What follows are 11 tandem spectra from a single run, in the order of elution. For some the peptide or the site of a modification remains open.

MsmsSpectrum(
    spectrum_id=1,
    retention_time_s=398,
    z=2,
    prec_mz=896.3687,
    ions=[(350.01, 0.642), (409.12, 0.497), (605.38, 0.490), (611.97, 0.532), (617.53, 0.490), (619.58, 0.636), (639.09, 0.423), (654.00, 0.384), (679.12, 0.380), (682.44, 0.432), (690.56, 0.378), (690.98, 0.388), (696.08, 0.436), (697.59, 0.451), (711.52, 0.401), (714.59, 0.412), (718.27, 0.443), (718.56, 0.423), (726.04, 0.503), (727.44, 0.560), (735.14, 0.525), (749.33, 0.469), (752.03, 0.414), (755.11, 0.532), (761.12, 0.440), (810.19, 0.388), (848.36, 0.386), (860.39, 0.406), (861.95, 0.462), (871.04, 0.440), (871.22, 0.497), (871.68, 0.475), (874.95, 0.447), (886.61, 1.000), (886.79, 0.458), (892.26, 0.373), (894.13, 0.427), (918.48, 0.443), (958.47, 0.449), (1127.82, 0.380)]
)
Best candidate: unidentified

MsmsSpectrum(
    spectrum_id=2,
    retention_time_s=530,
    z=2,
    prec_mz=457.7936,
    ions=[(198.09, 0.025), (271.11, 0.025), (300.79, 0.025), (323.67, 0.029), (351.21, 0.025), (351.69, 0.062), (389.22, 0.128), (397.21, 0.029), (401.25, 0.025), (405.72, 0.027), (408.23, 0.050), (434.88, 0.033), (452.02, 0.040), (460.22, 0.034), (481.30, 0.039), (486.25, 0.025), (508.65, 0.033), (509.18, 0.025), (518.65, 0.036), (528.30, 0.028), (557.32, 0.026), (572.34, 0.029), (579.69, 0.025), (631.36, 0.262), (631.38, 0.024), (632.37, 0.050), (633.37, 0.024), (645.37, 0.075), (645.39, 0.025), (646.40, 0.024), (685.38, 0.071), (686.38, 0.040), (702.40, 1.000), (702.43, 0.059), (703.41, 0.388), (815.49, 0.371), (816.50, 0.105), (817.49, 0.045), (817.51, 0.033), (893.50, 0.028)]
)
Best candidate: VLAK[GG]TLR, probability 0.75
Explained peaks: y5 (702.40) | y6 (815.49) | y4 (631.36) | y3 (389.22) | y6 M+1 (816.50) | y5-NH3 (685.38) | y5 2+ (351.69) | y6 2+ (408.23) | y5-NH3 M+1 (686.38) | y2-NH3 (271.11)

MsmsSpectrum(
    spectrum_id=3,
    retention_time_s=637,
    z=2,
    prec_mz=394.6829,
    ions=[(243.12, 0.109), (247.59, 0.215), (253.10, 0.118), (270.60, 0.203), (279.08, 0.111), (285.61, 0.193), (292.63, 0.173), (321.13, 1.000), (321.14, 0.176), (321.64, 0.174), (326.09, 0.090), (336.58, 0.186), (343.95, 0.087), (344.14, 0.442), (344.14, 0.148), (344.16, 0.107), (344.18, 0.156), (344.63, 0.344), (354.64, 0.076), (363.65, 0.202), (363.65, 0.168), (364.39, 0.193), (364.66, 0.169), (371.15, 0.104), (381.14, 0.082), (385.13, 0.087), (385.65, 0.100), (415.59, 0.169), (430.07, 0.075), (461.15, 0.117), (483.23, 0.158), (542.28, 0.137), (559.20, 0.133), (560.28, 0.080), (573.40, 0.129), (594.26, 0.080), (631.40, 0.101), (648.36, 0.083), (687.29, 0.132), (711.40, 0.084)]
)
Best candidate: no peptide assigned

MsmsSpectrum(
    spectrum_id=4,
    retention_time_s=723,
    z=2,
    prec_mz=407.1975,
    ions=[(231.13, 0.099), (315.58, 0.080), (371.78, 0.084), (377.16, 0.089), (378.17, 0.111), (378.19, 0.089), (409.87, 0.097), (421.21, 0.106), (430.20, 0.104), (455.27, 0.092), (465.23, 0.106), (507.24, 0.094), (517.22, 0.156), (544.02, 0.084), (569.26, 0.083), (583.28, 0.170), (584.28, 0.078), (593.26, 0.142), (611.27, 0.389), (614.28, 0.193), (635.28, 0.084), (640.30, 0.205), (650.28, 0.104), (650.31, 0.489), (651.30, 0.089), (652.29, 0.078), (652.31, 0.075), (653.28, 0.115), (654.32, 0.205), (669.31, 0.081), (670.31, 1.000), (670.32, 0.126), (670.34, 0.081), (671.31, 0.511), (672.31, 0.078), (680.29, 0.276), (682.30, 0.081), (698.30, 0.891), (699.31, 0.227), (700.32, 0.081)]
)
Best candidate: no confident match

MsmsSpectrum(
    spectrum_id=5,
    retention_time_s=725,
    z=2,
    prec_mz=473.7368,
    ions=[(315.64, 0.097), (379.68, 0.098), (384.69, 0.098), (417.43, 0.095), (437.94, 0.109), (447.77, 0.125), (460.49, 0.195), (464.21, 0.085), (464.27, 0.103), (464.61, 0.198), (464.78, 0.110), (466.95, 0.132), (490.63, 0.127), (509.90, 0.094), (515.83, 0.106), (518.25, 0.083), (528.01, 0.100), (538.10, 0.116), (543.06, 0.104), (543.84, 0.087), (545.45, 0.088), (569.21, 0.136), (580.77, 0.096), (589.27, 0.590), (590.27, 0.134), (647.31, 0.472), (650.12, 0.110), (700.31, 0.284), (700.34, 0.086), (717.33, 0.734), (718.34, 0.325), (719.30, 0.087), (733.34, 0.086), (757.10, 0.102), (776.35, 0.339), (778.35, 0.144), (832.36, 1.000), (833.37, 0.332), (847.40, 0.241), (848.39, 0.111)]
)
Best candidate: unknown

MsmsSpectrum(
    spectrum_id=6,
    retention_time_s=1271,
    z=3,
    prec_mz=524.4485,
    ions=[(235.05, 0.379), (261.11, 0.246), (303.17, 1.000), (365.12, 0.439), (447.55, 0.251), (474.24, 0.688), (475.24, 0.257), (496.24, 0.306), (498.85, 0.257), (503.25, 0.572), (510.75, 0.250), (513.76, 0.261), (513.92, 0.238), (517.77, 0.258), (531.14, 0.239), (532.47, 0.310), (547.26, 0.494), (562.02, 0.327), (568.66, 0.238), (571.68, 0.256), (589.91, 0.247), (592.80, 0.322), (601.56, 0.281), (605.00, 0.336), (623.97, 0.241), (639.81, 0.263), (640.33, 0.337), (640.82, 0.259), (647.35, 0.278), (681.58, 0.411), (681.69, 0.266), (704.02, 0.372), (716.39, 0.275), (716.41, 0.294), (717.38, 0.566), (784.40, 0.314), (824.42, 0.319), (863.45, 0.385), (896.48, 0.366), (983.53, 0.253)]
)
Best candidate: no peptide assigned

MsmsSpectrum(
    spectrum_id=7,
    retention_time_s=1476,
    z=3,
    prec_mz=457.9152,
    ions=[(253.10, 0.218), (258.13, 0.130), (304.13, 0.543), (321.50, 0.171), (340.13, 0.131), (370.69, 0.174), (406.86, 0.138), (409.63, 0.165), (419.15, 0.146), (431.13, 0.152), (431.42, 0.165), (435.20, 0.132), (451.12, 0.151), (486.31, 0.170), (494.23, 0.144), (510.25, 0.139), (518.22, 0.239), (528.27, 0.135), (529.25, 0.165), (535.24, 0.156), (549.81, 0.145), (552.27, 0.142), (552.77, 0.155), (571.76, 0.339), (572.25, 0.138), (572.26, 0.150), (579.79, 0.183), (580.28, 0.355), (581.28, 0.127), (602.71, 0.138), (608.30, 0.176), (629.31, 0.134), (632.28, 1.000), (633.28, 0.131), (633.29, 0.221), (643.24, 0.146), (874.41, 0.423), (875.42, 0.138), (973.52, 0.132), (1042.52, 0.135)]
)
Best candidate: VLWVK[GG]NVDER, probability 0.95
Molecular formula: C61H98N18O18
Protein match: Polypyrimidine tract-binding protein 1/2 (PTBP-A, A0AA51UAN1)
Explained peaks: y5 (632.28) | y2 (304.13) | y6 (874.41) | y8 2+ (580.28) | y8-H2O 2+ or y8-NH3 2+ (571.76) | y4 (518.22) | b5 2+ (370.69) | b8 2+ (535.24) | y3 (419.15) | y6 M+1 (875.42) | y7 (973.52) | y5 M+1 (633.28)

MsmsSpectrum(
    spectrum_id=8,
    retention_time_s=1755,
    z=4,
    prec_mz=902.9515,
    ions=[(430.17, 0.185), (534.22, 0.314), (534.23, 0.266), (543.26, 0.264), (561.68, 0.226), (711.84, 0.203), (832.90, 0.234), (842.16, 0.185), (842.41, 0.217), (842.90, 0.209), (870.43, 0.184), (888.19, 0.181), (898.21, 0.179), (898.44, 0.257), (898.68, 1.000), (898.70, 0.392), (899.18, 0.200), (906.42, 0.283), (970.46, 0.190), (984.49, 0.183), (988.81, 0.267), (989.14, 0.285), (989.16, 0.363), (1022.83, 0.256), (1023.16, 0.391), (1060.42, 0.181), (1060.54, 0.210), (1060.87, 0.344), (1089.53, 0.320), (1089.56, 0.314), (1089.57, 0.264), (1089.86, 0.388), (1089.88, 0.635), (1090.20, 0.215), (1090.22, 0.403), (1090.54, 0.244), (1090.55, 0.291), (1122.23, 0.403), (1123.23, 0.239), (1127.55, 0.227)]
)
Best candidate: none found

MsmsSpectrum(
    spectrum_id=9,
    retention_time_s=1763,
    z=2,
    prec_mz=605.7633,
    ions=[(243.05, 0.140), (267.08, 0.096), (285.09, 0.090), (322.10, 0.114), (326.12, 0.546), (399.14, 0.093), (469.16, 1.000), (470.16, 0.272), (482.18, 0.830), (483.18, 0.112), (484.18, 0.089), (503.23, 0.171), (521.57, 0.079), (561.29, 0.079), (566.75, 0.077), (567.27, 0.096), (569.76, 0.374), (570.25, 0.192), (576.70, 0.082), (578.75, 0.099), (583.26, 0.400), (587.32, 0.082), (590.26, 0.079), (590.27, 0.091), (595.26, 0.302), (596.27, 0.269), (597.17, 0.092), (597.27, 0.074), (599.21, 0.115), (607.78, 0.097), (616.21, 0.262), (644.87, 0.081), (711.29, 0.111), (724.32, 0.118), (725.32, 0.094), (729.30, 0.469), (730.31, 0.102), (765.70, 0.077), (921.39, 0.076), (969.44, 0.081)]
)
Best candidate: unidentified

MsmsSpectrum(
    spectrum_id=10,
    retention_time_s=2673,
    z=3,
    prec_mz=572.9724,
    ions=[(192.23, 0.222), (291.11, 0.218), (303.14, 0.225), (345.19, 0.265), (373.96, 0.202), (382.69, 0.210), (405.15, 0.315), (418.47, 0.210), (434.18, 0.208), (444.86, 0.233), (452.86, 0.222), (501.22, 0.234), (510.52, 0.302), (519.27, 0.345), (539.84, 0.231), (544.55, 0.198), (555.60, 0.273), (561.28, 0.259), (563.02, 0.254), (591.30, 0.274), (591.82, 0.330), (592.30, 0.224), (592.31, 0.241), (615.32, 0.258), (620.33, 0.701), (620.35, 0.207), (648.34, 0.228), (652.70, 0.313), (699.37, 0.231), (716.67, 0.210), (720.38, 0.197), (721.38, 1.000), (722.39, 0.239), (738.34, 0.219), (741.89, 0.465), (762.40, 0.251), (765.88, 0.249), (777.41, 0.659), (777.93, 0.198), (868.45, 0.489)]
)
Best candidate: no peptide assigned

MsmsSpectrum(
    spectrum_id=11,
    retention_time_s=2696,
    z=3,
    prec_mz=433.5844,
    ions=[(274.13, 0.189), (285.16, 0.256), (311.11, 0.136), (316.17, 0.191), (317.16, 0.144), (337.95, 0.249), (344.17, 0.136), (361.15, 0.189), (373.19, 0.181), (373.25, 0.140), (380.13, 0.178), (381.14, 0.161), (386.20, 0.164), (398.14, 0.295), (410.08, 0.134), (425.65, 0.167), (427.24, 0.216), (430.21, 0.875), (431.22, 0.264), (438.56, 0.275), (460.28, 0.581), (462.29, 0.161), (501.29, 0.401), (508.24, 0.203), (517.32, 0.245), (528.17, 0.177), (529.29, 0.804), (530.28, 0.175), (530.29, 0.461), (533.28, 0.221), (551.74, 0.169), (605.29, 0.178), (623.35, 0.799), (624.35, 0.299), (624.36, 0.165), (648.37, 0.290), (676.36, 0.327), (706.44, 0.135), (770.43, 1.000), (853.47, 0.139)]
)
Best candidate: KGPFVFYSLIK, probability 0.75
Explained peaks: y6 (770.43) | b4 (430.21) | b5 (529.29) | y5 (623.35) | y4 (460.28) | b6 (676.36) | y5 M+1 (624.35) | b4 M+1 (431.22) | y3 (373.19) | b5 M+1 (530.28) | y6 2+ (386.20)

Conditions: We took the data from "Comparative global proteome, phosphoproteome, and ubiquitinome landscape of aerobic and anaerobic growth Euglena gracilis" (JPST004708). This one is from Euglena gracilis. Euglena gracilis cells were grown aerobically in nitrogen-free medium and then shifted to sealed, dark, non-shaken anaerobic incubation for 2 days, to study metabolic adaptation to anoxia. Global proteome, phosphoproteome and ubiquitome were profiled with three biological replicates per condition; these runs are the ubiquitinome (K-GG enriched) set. Experimental condition: strain: NIES-48; material: cells; treatment: aerobic; medium: nitrogen-free modified Cramer-Myers medium pH 3.5; extract: K-epsilon-GG ubiquitin remnant peptide enrichment; method: timsTOF HT, 60 min gradient, DDA. The digest was prepared with trypsin. Low-resolution MS/MS; allow 0.5 m/z on fragment masses.